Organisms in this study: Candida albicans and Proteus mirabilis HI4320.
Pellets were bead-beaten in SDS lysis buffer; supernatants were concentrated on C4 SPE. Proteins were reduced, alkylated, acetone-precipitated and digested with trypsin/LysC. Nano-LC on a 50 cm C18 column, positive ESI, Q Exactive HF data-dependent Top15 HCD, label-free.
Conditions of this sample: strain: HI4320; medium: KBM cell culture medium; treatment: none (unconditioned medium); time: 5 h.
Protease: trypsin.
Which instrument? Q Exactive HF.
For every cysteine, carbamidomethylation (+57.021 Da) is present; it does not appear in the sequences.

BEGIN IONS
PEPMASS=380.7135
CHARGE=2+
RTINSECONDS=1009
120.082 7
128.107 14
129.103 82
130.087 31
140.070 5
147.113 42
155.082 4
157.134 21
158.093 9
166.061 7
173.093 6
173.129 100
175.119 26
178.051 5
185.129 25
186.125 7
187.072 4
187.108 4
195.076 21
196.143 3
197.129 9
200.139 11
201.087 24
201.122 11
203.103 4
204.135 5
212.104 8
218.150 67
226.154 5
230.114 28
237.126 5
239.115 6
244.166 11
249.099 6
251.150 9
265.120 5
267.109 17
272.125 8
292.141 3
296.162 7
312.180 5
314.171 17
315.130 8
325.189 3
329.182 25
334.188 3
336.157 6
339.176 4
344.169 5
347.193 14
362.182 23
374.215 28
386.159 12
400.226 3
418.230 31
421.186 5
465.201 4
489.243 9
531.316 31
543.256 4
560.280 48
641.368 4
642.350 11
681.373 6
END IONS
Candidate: TQLAEAK
ID confidence: firm, 99%
Close rivals: none close
Modified residues: none | Molecular formula: C32H57N9O12 | Calculated mass: 759.4127 Da | Share of listed intensity explained: 44% | Bonds covered: 5 of 6 | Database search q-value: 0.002 | Protein's organism: Proteus mirabilis | Precursor neutral mass: 759.412 Da | Order not shown by the fragments: T1-Q2
Identified fragments:
129.103 y1-H2O
218.150 y2
147.113 y1
130.087 y1-NH3
531.316 y5
418.230 y4
230.114 b2
329.182 y3-H2O
314.171 internal LAE
347.193 y3
200.139 y2-H2O
642.350 y6-NH3
201.122 y2-NH3
212.104 b2-H2O
272.125 internal AEA
296.162 internal LAE-H2O
641.368 y6-H2O
325.189 b3-H2O